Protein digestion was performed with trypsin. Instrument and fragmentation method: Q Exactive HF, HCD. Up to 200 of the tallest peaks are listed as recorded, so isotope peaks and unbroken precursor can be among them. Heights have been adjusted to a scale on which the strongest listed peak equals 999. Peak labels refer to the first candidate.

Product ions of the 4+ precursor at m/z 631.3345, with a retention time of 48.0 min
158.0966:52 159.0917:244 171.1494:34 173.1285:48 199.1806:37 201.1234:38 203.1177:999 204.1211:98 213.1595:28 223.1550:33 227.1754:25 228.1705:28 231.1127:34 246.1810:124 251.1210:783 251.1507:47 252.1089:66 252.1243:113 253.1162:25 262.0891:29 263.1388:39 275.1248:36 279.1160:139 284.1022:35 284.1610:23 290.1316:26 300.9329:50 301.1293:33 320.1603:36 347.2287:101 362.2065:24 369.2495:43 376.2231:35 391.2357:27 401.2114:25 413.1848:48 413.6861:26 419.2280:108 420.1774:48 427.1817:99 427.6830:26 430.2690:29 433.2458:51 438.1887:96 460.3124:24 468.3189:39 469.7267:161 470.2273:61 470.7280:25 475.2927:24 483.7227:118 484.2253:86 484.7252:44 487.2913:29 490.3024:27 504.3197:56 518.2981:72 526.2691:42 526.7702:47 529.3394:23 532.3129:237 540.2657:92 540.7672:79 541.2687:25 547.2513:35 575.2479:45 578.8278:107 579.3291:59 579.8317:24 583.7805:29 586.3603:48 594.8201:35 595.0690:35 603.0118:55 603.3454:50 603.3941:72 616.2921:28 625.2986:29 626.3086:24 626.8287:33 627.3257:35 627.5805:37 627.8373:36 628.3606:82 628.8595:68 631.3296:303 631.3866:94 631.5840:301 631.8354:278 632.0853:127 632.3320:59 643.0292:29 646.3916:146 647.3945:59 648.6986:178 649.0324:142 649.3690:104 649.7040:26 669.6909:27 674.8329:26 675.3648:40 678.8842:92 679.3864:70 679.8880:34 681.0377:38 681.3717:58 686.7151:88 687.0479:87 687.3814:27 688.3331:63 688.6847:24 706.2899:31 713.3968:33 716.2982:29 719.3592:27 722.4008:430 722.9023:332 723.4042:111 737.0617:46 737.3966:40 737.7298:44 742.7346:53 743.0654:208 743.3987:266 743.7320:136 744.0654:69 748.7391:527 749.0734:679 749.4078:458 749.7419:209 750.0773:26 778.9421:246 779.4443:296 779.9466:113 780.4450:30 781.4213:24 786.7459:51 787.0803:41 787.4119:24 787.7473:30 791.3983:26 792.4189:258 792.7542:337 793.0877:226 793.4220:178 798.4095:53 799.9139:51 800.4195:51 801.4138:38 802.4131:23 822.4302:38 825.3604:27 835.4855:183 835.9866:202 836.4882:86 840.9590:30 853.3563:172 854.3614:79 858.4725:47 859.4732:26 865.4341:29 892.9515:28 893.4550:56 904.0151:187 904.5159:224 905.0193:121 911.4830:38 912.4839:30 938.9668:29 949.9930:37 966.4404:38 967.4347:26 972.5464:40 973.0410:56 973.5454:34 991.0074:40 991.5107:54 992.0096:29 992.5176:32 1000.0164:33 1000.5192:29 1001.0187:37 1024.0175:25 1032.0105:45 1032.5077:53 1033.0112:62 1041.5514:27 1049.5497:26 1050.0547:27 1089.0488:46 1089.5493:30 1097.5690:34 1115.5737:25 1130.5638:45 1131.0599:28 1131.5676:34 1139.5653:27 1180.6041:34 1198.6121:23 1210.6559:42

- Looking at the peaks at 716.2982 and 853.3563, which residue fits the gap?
  A difference of 137.0581 is observed; it matches histidine (H), residue mass 137.0589.

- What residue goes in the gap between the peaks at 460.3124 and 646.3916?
  The gap equals 186.0792 and corresponds to tryptophan (W), which has a residue mass of 186.0793.

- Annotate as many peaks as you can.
  246.1810 [y2]; 347.2287 [y3]; 460.3124 [y4]; 646.3916 [y5]; 858.4725 [y7]; 578.8278 [y10++]; 628.3606 [y11++]; 678.8842 [y12++]; 722.4008 [y13++]; 778.9421 [y14++]; 835.4855 [y15++]; 904.0151 [y16++]; 603.0118 [y16+++]; 972.5464 [y17++]; 648.6986 [y17+++]; 686.7151 [y18+++]; 748.7391 [y19+++]; 792.4189 [y20+++]; 279.1160 [b2]; 716.2982 [b5]; 853.3563 [b6]; 427.1817 [b6++]; 966.4404 [b7]; 483.7227 [b7++]; 540.2657 [b8++]; 583.7805 [b9++]; 719.3592 [b12++]; 938.9668 [b16++]; 1032.0105 [b17++]; 228.1705 [y2-H2O]; 713.3968 [y13-H2O++]; 625.2986 [b10-H2O++]; 674.8329 [b11-H2O++]; 1130.5638 [b19-NH3++]; 251.1210 [a2]; 825.3604 [a6]; 626.8287 [p-H2O++++]; 631.3296 [p++++]; 173.1285 [internal LS-CO]; 199.1806 [internal LL-CO]; 201.1234 [internal LS]; 223.1550 [internal HL-CO]; 227.1754 [internal LL]; 251.1507 [internal HL]; 252.1089 [internal NH]; 275.1248 [internal HH]; 301.1293 [internal WN]; 438.1887 [internal WNH]; 575.2479 [internal WNHH]; 159.0917 [immonium W]; 252.1243 [a2 isotope]; 427.6830 [b6++ isotope]; 484.2253 [b7++ isotope]; 484.7252 [b7++ 2nd isotope]; 540.7672 [b8++ isotope]; 541.2687 [b8++ 2nd isotope]; 579.3291 [y10++ isotope]; 579.8317 [y10++ 2nd isotope]; 603.3454 [y16+++ isotope]; 628.8595 [y11++ isotope]; 631.5840 [p++++ isotope]; 631.8354 [p++++ 2nd isotope]; 632.0853 [p++++ 3rd isotope]; 647.3945 [y5 isotope]; 649.0324 [y17+++ isotope]; 649.3690 [y17+++ 2nd isotope]; 649.7040 [y17+++ 3rd isotope]; 679.3864 [y12++ isotope]; 679.8880 [y12++ 2nd isotope]; 687.0479 [y18+++ isotope]; 687.3814 [y18+++ 2nd isotope]; 722.9023 [y13++ isotope]; 723.4042 [y13++ 2nd isotope]; 749.0734 [y19+++ isotope]; 749.4078 [y19+++ 2nd isotope]; 749.7419 [y19+++ 3rd isotope]; 779.4443 [y14++ isotope]; 779.9466 [y14++ 2nd isotope]; 780.4450 [y14++ 3rd isotope]; 792.7542 [y20+++ isotope]; 793.0877 [y20+++ 2nd isotope]; 793.4220 [y20+++ 3rd isotope]; 835.9866 [y15++ isotope]; 836.4882 [y15++ 2nd isotope]; 854.3614 [b6 isotope]; 859.4732 [y7 isotope]; 904.5159 [y16++ isotope]; 905.0193 [y16++ 2nd isotope]; 973.0410 [y17++ isotope]; 973.5454 [y17++ 2nd isotope]; 1032.5077 [b17++ isotope]; 1033.0112 [b17++ 2nd isotope]; 1131.0599 [b19-NH3++ isotope]; 1131.5676 [b19-NH3++ 2nd isotope]

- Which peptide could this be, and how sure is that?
  FMWNHHLLSTVAARPDWLTVK
Reliability: 99%

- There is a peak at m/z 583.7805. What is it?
  The identity of the m/z 583.7805 peak is b9++: the first 9 residues (FMWNHHLLS), charge 2+.

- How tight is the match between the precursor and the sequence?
  Calculated m/z: 631.3336; error: +1.4 ppm.